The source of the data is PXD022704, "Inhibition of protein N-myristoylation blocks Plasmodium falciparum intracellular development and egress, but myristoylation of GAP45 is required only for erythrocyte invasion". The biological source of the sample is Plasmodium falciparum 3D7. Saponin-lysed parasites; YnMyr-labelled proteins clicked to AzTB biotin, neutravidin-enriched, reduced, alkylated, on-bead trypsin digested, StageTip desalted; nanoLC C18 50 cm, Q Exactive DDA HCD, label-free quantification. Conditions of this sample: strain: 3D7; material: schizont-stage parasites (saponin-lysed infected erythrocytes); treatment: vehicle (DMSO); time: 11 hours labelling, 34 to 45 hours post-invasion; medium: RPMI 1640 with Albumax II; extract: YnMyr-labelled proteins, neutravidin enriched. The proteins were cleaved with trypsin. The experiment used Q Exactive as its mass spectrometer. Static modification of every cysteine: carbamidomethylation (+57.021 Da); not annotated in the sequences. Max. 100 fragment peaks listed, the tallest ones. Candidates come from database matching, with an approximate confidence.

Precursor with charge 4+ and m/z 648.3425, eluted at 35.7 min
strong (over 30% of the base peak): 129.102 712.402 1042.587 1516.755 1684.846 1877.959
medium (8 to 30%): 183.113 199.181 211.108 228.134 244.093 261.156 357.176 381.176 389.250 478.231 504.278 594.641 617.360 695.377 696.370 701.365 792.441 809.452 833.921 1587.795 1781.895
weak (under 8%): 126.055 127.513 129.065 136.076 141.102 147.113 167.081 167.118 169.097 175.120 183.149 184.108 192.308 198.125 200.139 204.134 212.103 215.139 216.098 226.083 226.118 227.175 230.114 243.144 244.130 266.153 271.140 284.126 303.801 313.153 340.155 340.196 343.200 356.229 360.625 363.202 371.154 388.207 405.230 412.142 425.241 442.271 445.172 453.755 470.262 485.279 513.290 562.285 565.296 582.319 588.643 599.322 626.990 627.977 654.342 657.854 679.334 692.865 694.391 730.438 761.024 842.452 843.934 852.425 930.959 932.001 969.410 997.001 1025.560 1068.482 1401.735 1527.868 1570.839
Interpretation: INEIKNPPPAN[+0.9840]SGNTPNTLLDKNK
Estimated probability: 95%
Molecular formula: C111H184N32O39
Theoretical neutral mass: 2589.3398 Da
Mass error: +0.4 ppm
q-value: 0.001
Source protein: Merozoite surface protein 1 (MSP1, Q8I0U8)
Protein's organism: Plasmodium falciparum
Observed mass: 2589.341 Da
Residues the ladder does not order: I1-N2, G13-T15, P16-T18
Fragment assignments:
147.11,y1
261.16,y2
389.25,y3
504.28,y4
617.36,y5
730.44,y6
1042.59,y9
657.85,y12^2
1401.74,y13
701.37,y13^2
1516.76,y14
1587.80,y15
1684.85,y16
562.29,y16^3
1781.90,y17
594.64,y17^3
626.99,y18^3
997.00,y19^2
228.13,b2
357.18,b3
470.26,b4
712.40,b6
809.45,b7
405.23,b7^2
453.76,b8^2
930.96,b18^2
129.10,y1-18
243.14,y2-18
244.13,y2-17
1025.56,y9-17
513.29,y9-17^2
692.87,y13-17^2
833.92,y16-18^2
211.11,b2-17
694.39,b6-18
695.38,b6-17
200.14,a2
141.10,int(PA-28)
169.10,int(PA)
184.11,int(NP-28)
199.18,int(LL-28)
212.10,int(NP)
215.14,int(TL)
216.10,int(NT)
226.08,int(NE-18)
227.18,int(LL)
244.09,int(NE)
284.13,int(PAN[+0.9840])
313.15,int(NTP)
340.20,int(KNP)
356.23,int(IKN)
363.20,int(PPPA)
371.15,int(PAN[+0.9840]S)
381.18,int(PPAN[+0.9840])
478.23,int(PPPAN[+0.9840])
654.34,int(PNTLLD)